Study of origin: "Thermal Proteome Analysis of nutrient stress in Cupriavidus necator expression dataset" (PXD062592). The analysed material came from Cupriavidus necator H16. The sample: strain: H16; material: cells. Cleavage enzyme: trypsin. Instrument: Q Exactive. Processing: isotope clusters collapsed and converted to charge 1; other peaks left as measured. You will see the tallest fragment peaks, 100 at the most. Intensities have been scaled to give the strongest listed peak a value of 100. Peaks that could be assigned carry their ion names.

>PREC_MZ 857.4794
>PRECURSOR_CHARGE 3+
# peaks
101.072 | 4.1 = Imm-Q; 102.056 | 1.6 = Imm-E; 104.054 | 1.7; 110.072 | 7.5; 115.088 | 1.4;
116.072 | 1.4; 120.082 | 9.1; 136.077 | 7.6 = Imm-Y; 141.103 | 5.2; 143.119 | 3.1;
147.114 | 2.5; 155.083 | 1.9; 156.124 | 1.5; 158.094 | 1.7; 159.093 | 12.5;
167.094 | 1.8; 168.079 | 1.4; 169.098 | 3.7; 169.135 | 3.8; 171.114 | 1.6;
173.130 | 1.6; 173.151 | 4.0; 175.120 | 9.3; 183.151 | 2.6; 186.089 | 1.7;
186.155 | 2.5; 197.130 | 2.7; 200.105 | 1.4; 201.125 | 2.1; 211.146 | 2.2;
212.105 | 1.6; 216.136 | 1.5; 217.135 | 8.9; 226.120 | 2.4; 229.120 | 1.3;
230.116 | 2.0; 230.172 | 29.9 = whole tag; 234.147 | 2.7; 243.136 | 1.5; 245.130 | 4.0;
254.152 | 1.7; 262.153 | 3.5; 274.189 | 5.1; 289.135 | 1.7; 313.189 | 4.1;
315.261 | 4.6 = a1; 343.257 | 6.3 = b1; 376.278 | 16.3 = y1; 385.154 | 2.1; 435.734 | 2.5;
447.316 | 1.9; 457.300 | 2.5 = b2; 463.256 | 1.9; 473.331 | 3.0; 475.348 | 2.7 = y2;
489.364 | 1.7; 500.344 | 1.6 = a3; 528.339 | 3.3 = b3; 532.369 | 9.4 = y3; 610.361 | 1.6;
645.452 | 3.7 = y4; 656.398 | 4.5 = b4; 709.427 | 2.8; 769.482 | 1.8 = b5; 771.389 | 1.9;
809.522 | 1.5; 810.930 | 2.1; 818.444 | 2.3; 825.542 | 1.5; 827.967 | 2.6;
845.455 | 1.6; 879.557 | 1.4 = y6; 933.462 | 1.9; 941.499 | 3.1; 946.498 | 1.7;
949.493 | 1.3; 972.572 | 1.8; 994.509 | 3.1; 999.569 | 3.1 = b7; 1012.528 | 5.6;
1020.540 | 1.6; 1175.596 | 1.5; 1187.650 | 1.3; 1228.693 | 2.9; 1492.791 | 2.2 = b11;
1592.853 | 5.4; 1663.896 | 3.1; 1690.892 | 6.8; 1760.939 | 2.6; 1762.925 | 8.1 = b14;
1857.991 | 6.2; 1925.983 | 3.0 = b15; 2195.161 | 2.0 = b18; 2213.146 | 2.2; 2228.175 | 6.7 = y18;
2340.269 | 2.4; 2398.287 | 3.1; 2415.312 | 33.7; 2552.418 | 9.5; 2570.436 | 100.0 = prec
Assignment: [TMT6plex]-LNAQLTELTEQQAAYIGVK[TMT6plex] with a sodium ion in place of a proton (+21.982 Da); the site is not settled
Probability: 90%
From protein: Adenosylhomocysteinase (ahcY, Q0KF25); Position in protein: 442-460; Organism: Cupriavidus necator; Neutral mass: 2569.416 Da